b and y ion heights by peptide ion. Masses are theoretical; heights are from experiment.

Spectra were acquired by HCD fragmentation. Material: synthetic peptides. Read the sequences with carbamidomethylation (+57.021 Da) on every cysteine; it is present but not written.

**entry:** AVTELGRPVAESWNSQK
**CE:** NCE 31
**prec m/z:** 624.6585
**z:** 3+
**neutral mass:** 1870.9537
#m/z,intensidade,atribuição
138.089,4,y2 2+
147.113,143,y1
171.113,604,b2
272.160,158,b3
275.171,76,y2
362.203,102,y3
364.208,17,b7 2+
375.182,7,y6 2+
401.203,51,b4
412.735,23,b8 2+
476.246,92,y4
514.287,11,b5
562.309,5,b11 2+
573.283,8,y10 2+
651.333,30,y11 2+
662.326,65,y5
679.844,422,y12 2+
736.386,686,y13 2+
749.358,74,y6
799.402,5,b15 2+
800.908,324,y14 2+
824.462,20,b8
851.431,999,y15 2+
878.400,32,y7
900.966,16,y16 2+
923.531,2,b9
949.437,62,y8
994.568,12,b10
1048.506,10,y9
1123.611,7,b11
1145.559,70,y10
1210.643,2,b12
1358.681,10,y12
1471.765,7,y13

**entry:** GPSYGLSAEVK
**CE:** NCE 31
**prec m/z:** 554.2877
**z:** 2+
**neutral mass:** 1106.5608
#m/z,intensidade,atribuição
147.113,296,y1
155.081,839,b2
242.114,461,b3
246.181,300,y2
323.692,23,y6 2+
375.224,116,y3
405.177,44,b4
433.735,22,y8 2+
446.261,106,y4
525.777,178,y10 2+
533.293,247,y5
575.282,6,b6
646.377,172,y6
662.314,2,b7
703.398,999,y7
733.352,33,b8
862.394,35,b9
866.462,377,y8
953.494,699,y9

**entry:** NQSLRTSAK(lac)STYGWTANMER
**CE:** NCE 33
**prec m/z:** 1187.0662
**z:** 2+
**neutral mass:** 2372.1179
#m/z,intensidade,atribuição
175.119,999,y1
304.162,64,y2
435.202,38,y3
549.245,42,y4
620.282,108,y5
658.290,29,y11 2+
721.330,248,y6
907.409,96,y7
964.431,299,y8
1127.494,131,y9
1228.542,152,y10
1315.574,189,y11
1515.690,82,y12

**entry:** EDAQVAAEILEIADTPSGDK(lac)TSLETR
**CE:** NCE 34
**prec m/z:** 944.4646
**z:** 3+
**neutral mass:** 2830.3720
#m/z,intensidade,atribuição
175.119,77,y1
245.077,67,b2
276.167,227,y2
303.166,46,y5 2+
316.114,51,b3
405.209,93,y3
444.173,108,b4
518.293,44,y4
543.241,106,b5
583.288,10,y10 2+
605.325,143,y5
614.278,77,b6
631.815,331,y11 2+
682.339,44,y12 2+
685.315,84,b7
706.373,181,y6
814.358,183,b8
906.489,245,y7
927.442,164,b9
1021.516,56,y8
1040.526,65,b10
1078.537,194,y9
1165.570,227,y10
1169.568,84,b11
1262.622,999,y11
1363.670,161,y12
1478.697,187,y13
1549.734,128,y14
1662.818,15,y15
1791.861,9,y16

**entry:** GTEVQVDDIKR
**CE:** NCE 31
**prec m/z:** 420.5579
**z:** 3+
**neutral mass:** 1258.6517
#m/z,intensidade,atribuição
159.076,841,b2
175.119,823,y1
208.653,511,y3 2+
266.166,405,y4 2+
288.119,180,b3
303.214,316,y2
323.680,263,y5 2+
373.214,352,y6 2+
387.187,56,b4
416.298,327,y3
437.243,530,y7 2+
486.777,628,y8 2+
515.246,11,b5
531.325,386,y4
551.299,459,y9 2+
646.352,999,y5
745.420,958,y6
873.479,343,y7
957.452,2,b9
972.547,3,y8

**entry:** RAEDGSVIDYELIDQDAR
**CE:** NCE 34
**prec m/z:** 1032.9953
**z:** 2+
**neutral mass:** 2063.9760
#m/z,intensidade,atribuição
175.119,572,y1
246.156,999,y2
357.188,73,b3
361.183,60,y3
472.215,730,b4
489.242,560,y4
715.337,80,b7
828.421,80,b8
830.437,123,y7
943.448,540,b9
1122.543,551,y9
1235.554,183,b11
1237.570,72,y10
1348.638,106,b12
1350.654,97,y11
1576.749,247,b14
1593.776,385,y14
1819.834,236,b16

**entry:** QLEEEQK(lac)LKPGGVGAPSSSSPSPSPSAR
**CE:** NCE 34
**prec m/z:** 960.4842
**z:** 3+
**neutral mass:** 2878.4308
#m/z,intensidade,atribuição
175.119,254,y1
242.150,124,b2
371.193,118,b3
399.709,62,y8 2+
430.241,120,y4
614.326,291,y6
622.299,172,y13 2+
701.358,113,y7
798.410,929,y8
841.411,152,y19 2+
885.442,208,y9
905.458,264,y20 2+
954.489,109,b18 2+
972.474,155,y10
1059.506,215,y11
1146.539,199,y12
1243.591,999,y13
1255.130,62,y25 2+
1319.651,105,y26 2+
1371.650,229,y15
1681.814,446,y19

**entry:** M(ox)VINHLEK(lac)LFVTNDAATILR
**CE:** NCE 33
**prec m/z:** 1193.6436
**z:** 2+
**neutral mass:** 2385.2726
#m/z,intensidade,atribuição
175.119,238,y1
247.111,223,b2
288.203,84,y2
360.195,181,b3
401.287,47,y3
474.238,43,b4
502.335,108,y4
573.372,104,y5
611.297,314,b5
644.409,595,y6
724.381,146,b6
759.436,78,y7
853.424,177,b7
873.479,131,y8
957.028,193,y16 2+
974.527,638,y9
1014.050,110,y17 2+
1053.540,172,b8
1070.592,118,y18 2+
1073.595,481,y10
1120.126,68,y19 2+
1166.624,151,b9
1220.663,999,y11
1313.692,86,b10
1333.747,684,y12
1412.761,69,b11
1533.864,519,y13
1662.906,868,y14
1775.990,482,y15
1913.049,119,y16

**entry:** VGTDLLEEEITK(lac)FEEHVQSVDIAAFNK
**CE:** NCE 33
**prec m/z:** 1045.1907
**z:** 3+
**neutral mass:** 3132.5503
#m/z,intensidade,atribuição
147.113,368,y1
157.097,301,b2
240.134,116,y4 2+
258.145,300,b3
261.156,999,y2
373.172,719,b4
408.224,728,y3
479.261,719,y4
486.256,429,b5
550.298,615,y5
599.340,143,b6
663.382,505,y6
664.852,63,y12 2+
728.383,62,b7
729.373,69,y13 2+
774.396,59,b13 2+
778.409,357,y7
793.894,55,y14 2+
857.425,53,b8
867.428,173,y15 2+
877.478,117,y8
964.510,317,y9
967.486,150,y16 2+
986.468,121,b9
1018.010,375,y17 2+
1074.552,202,y18 2+
1092.568,388,y10
1139.073,102,y19 2+
1191.637,310,y11
1200.599,60,b11
1203.595,218,y20 2+
1268.116,282,y21 2+
1324.658,222,y22 2+
1328.696,350,y12
1457.738,244,y13
1586.781,178,y14
1733.849,215,y15
1933.965,58,y16

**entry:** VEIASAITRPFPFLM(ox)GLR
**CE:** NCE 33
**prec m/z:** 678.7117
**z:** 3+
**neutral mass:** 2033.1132
#m/z,intensidade,atribuição
175.119,442,y1
229.118,999,b2
303.176,84,y5 2+
342.202,112,b3
675.871,118,y11 2+
732.413,149,y12 2+
767.932,143,y13 2+
811.448,428,y14 2+
846.966,662,y15 2+
903.508,393,y16 2+

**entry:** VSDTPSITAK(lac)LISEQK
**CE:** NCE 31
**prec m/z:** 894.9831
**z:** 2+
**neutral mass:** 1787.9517
#m/z,intensidade,atribuição
147.113,462,y1
187.108,999,b2
275.171,193,y2
302.135,114,b3
403.182,839,b4
491.246,902,y4
587.267,438,b6
593.322,57,b11 2+
604.330,209,y5
693.896,430,y12 2+
717.414,198,y6
872.436,217,b9
988.567,314,y8
1072.552,54,b10
1089.615,299,y9
1202.699,187,y10
1289.731,274,y11
1298.720,55,b12
1386.784,233,y12

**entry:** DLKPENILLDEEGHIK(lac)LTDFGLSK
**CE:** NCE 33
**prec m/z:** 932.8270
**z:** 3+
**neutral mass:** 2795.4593
#m/z,intensidade,atribuição
147.113,476,y1
229.118,448,b2
234.145,811,y2
347.229,204,y3
357.213,161,b3
404.250,437,y4
454.266,275,b4
462.263,51,b8 2+
551.319,878,y5
665.872,70,y11 2+
666.346,283,y6
694.383,107,y12 2+
697.352,76,b6
758.904,67,y13 2+
767.393,407,y7
810.436,145,b7
880.477,475,y8
880.939,140,y15 2+
923.520,126,b8
937.481,135,y16 2+
959.002,74,b16 2+
994.023,307,y17 2+
1036.604,42,b9
1050.565,105,y18 2+
1080.594,802,y9
1107.586,260,y19 2+
1123.581,66,b19 2+
1172.108,49,y20 2+
1193.678,427,y10
1220.634,999,y21 2+
1225.626,59,b21 2+
1330.737,134,y11
1387.758,254,y12
1466.737,57,b13
1516.801,133,y13
1603.796,48,b14
1645.843,150,y14
1760.870,236,y15
1873.954,173,y16
1987.038,88,y17

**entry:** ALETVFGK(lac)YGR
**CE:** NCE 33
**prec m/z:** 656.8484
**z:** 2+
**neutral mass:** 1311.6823
#m/z,intensidade,atribuição
175.119,204,y1
185.128,400,b2
232.140,83,y2
314.171,91,b3
395.204,94,y3
415.219,80,b4
595.320,35,y4
652.341,465,y5
799.410,999,y6
898.478,313,y7
999.526,366,y8
1128.568,223,y9

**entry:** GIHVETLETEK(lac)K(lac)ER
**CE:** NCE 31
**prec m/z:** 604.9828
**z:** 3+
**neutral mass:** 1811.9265
#m/z,intensidade,atribuição
171.113,37,b2
175.119,999,y1
252.642,72,y3 2+
304.162,290,y2
308.172,270,b3
319.169,60,b6 2+
352.701,123,y4 2+
375.711,11,b7 2+
407.240,89,b4
467.746,81,y6 2+
504.278,468,y3
532.267,172,y7 2+
536.283,195,b5
637.330,250,b6
704.394,685,y4
750.414,151,b7
753.388,27,y11 2+
833.436,382,y5
879.457,173,b8
934.484,308,y6
1063.527,58,y7
1309.663,8,b11